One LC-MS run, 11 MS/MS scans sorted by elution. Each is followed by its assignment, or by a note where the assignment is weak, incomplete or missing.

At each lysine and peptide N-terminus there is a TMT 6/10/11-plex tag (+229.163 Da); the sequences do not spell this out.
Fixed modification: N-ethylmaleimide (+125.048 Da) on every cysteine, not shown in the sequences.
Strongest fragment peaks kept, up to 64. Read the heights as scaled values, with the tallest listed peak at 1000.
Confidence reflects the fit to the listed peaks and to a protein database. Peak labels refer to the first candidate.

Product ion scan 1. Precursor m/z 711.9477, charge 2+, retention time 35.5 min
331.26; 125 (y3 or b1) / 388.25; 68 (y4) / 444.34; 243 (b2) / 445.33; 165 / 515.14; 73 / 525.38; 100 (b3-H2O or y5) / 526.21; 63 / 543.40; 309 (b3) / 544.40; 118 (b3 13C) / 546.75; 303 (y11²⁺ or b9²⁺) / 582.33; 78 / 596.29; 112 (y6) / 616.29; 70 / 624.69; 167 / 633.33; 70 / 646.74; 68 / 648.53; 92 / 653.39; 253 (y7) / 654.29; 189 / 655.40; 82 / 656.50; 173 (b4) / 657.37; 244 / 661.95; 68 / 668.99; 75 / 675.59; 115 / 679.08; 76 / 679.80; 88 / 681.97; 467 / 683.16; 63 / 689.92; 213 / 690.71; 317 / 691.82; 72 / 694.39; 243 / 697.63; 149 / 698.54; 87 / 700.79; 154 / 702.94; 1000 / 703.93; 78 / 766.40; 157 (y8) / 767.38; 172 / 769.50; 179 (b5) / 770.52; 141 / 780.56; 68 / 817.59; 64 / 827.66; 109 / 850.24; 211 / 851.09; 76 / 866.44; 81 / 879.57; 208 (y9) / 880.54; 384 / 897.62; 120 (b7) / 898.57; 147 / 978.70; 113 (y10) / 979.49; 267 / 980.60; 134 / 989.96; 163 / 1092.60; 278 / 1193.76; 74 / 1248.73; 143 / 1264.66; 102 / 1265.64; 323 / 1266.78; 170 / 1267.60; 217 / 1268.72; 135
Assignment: TLVLLGAHGVGR selected as M+1
Certainty: high

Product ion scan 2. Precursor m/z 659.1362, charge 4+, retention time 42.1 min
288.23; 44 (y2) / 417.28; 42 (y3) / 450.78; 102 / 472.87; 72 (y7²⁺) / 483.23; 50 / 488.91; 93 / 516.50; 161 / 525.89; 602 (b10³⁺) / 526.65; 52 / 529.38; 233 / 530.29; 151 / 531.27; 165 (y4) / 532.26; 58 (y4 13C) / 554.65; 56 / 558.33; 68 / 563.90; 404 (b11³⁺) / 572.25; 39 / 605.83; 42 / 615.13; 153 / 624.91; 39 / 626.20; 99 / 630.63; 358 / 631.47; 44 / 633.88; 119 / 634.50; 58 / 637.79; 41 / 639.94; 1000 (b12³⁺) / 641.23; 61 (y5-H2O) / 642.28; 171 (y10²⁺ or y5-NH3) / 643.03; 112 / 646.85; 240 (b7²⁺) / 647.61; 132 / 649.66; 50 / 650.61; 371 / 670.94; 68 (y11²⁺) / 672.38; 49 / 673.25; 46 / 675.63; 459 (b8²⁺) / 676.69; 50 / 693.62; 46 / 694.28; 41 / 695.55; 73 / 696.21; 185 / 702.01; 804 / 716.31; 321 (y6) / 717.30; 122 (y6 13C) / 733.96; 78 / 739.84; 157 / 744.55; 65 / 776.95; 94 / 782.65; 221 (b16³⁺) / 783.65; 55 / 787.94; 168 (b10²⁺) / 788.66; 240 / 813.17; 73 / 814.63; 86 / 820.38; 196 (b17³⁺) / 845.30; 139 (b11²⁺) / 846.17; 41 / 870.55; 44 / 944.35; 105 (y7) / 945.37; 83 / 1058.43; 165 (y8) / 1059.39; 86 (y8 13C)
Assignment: KRPIILIGPQNCGQNELR selected as M+1
Certainty: high

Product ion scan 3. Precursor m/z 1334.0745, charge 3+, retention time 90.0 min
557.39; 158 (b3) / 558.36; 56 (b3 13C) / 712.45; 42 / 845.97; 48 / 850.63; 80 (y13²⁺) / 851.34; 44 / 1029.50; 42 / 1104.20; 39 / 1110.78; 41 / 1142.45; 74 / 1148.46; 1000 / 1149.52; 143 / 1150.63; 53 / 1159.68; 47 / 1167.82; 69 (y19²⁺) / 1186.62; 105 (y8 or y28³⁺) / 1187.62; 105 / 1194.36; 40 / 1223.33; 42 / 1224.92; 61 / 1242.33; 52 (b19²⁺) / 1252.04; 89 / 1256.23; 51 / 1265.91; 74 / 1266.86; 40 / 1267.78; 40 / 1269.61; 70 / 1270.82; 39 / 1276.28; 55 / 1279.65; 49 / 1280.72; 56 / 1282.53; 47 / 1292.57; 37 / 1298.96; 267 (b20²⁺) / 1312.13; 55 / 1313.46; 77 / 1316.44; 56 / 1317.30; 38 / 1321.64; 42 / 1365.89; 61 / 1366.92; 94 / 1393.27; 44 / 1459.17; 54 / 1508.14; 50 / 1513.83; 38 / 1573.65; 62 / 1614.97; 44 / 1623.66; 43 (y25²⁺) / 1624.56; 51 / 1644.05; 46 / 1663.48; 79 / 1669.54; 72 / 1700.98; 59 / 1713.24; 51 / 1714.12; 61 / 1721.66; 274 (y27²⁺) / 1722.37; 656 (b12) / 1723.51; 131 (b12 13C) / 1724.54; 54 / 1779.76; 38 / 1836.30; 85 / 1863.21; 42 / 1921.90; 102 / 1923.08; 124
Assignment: VIDPVTGKPCAGTAYLESPLSEPREELKVS selected as M+2
Certainty: fairly high

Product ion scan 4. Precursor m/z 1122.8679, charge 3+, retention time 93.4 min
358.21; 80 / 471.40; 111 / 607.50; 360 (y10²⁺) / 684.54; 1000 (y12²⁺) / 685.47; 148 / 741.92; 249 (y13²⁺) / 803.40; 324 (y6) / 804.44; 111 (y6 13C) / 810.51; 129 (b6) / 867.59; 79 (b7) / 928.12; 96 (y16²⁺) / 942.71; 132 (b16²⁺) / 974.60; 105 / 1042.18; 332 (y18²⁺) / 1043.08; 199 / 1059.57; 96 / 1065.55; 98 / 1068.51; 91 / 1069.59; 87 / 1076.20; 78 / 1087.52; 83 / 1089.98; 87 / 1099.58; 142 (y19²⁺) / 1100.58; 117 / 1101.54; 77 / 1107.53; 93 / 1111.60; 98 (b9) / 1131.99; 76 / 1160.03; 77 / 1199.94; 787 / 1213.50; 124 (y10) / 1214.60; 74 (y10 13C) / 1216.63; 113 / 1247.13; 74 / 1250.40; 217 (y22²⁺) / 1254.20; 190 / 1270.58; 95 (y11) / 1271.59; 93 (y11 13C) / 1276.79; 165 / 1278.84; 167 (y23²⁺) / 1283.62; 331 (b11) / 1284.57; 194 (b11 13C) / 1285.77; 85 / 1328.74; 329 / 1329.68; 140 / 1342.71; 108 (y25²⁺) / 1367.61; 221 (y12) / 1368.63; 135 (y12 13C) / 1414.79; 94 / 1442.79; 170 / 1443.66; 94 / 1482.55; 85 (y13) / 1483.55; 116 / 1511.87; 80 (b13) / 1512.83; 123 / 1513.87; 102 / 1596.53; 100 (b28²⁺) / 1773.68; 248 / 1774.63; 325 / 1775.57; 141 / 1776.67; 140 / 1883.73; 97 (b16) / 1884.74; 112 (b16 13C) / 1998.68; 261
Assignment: LPIEGAGPFGDPMDQEDPGPPSEEEELQR selected as M+1
Certainty: fairly high

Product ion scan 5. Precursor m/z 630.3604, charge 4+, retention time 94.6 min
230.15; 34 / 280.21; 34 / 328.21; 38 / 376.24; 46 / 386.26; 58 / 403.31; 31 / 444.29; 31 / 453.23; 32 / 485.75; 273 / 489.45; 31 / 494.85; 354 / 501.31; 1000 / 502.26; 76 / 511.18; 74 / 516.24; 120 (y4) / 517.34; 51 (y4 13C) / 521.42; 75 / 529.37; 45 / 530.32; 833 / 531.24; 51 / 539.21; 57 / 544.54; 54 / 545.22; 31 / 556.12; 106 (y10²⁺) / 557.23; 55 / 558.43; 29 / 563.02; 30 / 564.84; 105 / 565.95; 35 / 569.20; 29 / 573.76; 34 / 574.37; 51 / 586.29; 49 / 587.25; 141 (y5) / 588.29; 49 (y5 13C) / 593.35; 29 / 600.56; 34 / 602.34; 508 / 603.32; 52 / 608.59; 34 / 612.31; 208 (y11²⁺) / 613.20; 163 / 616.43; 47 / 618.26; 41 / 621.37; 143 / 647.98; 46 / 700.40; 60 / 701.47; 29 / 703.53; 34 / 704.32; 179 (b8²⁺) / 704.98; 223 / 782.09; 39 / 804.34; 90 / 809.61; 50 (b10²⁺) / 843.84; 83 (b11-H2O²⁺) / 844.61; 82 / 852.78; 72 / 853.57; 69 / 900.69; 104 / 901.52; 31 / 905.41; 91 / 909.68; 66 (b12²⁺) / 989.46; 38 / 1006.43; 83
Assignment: KMDEQGFLPISLIAGFHR selected as M+1
Certainty: high

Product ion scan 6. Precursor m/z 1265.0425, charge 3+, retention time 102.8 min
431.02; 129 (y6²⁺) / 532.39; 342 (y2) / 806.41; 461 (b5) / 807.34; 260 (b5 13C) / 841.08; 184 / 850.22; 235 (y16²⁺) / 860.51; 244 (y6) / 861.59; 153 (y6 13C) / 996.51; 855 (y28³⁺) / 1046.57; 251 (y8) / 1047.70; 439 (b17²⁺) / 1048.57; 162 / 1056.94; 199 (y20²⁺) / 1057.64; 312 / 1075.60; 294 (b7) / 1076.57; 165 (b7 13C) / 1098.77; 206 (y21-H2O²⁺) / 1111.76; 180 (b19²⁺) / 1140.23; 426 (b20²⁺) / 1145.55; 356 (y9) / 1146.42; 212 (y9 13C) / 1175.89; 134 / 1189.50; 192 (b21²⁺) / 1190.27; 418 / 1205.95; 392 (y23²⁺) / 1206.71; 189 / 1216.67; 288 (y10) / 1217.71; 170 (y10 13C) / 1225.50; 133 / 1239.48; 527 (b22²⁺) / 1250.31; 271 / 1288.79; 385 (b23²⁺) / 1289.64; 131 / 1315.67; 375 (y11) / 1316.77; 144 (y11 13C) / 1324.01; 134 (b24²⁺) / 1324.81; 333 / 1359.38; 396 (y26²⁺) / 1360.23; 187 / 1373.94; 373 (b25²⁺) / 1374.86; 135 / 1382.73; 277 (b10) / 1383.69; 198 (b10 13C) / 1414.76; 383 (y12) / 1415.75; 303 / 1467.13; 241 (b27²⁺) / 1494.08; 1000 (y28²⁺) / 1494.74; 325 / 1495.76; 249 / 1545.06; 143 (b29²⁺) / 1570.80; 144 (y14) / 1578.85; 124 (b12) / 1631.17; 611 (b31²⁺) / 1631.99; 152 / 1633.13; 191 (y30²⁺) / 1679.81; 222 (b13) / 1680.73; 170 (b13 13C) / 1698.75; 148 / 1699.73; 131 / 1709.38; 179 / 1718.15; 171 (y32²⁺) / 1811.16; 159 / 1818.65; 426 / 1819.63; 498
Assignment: QGLYDRLPPLPVTPGMEGAGVVVAVGEGVGDRK selected as M+1
Certainty: fairly high
Could also be: Q[+0.9840]GLYDRLPPLPVTPGMEGAGVVVAVGEGVGDRK [very low]

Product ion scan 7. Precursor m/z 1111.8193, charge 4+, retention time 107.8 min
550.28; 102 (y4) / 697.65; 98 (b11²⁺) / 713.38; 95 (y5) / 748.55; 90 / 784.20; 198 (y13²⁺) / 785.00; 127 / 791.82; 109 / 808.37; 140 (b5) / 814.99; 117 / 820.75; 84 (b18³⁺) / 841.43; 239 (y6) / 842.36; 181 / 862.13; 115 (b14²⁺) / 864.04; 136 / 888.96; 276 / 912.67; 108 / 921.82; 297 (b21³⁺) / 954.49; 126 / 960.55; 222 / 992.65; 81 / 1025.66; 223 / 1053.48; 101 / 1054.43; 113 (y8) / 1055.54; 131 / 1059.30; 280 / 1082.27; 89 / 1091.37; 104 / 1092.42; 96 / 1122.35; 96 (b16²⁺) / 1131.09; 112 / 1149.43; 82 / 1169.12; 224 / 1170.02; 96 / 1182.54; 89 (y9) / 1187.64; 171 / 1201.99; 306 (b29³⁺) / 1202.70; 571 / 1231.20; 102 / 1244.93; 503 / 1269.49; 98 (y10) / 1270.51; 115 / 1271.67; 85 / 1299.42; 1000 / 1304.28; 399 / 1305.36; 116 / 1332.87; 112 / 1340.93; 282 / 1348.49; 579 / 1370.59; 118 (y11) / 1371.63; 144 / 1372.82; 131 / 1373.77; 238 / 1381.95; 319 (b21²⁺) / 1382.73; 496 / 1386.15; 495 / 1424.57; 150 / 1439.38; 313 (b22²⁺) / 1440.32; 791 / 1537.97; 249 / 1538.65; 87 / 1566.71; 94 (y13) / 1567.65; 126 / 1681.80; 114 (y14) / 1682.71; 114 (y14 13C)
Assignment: HNDVIPTMAQGVTEYKESFGVDPVTSQNVQYFLDR selected as M+1
Certainty: medium
Could also be: HNDVIPTMAQ[+0.9840]GVTEYKESFGVDPVTSQNVQYFLDR [very low]

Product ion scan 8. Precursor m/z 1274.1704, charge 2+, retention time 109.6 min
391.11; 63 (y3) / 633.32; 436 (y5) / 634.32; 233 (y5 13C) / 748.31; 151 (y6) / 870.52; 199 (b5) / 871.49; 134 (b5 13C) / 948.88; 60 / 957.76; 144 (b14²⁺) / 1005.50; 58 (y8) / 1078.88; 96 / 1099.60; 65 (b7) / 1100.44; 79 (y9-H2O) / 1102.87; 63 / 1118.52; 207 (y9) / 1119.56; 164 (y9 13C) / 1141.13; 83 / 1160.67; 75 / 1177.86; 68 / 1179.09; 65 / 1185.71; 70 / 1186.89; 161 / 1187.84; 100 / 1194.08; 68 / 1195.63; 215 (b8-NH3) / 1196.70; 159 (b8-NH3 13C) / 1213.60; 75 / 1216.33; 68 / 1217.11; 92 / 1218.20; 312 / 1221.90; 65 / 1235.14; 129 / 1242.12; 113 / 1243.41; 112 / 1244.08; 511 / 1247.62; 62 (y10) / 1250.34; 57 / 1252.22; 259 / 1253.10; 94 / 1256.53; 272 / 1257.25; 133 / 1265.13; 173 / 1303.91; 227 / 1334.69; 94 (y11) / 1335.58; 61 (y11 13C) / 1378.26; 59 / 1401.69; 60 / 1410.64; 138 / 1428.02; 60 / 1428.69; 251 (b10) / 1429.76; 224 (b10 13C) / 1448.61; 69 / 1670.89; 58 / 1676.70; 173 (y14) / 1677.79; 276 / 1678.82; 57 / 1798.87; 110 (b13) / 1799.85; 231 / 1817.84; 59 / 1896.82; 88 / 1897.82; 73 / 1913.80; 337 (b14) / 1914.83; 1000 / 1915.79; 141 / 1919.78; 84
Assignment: IRELETQISELQEDLESER selected as M+1
Certainty: fairly high

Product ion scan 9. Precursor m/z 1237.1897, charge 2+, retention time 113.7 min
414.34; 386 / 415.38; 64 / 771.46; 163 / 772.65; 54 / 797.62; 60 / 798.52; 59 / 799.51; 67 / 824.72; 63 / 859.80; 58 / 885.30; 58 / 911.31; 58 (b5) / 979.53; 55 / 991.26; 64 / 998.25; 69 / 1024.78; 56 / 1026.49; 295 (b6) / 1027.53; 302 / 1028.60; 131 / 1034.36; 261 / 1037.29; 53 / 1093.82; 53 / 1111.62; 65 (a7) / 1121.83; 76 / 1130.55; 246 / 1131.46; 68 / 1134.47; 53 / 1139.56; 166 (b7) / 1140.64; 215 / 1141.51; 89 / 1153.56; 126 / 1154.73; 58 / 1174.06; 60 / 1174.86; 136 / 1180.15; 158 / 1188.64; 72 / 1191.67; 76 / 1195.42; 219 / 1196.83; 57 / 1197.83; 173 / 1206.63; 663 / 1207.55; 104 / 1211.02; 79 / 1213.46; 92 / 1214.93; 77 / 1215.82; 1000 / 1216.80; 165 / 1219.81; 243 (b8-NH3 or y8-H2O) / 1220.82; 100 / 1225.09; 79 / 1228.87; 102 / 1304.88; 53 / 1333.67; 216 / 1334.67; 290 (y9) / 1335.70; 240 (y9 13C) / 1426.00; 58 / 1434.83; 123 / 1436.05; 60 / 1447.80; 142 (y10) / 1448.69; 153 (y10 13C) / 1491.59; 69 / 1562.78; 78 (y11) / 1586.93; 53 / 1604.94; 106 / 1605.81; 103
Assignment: VCQILDIPFHQ[+0.9840]VSYVK
Certainty: low

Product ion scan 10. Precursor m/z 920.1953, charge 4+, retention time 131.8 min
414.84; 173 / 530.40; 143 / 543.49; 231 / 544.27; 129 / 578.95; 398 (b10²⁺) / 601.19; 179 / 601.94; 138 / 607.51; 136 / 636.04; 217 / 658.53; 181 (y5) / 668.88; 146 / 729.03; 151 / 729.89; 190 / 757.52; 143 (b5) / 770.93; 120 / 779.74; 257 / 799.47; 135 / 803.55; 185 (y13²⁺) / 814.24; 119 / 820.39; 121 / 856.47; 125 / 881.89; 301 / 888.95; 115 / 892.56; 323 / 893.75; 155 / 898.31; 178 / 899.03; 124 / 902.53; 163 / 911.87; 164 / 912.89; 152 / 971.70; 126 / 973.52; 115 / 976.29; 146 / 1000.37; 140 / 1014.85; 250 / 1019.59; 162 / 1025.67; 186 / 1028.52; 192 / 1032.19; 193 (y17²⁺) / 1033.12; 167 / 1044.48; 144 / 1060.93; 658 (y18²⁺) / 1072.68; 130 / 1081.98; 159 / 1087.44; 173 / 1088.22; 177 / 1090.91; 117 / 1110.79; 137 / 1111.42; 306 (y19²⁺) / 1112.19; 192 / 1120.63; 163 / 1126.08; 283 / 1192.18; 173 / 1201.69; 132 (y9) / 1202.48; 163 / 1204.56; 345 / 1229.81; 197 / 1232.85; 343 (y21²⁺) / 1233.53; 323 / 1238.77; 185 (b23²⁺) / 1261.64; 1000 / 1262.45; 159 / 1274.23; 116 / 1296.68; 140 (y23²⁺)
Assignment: VAQTQAGEAAGGWTGQESLSDSDPEMWELLQR selected as M+1
Certainty: medium

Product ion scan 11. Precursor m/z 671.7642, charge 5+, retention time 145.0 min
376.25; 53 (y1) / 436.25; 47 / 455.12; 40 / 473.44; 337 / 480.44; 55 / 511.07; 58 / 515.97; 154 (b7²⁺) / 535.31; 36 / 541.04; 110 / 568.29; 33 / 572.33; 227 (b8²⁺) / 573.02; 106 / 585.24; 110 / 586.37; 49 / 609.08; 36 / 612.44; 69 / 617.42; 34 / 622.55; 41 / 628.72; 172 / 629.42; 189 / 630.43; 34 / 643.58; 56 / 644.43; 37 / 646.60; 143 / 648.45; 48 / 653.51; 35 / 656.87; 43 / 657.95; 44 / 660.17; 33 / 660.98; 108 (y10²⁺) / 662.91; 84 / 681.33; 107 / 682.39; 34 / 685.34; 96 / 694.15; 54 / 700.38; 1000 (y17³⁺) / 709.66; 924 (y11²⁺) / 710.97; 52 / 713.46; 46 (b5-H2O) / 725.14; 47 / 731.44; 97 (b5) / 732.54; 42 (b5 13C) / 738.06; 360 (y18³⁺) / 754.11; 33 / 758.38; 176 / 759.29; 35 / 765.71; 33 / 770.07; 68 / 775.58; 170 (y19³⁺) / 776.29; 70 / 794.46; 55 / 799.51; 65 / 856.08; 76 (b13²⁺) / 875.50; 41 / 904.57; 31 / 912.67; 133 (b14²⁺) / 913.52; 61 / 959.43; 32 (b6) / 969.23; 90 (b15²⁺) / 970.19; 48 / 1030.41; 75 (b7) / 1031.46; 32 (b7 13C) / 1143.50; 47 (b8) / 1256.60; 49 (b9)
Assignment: AVMEACALLPDLEILPSGDRTEIGEK selected as M+1
Certainty: fairly high

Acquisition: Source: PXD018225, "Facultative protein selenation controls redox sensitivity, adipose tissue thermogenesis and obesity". Sample organism: Mus musculus. Digestion: trypsin. Instrument: LTQ Orbitrap Velos, CID. Low-resolution MS/MS; allow 0.5 m/z on fragment masses.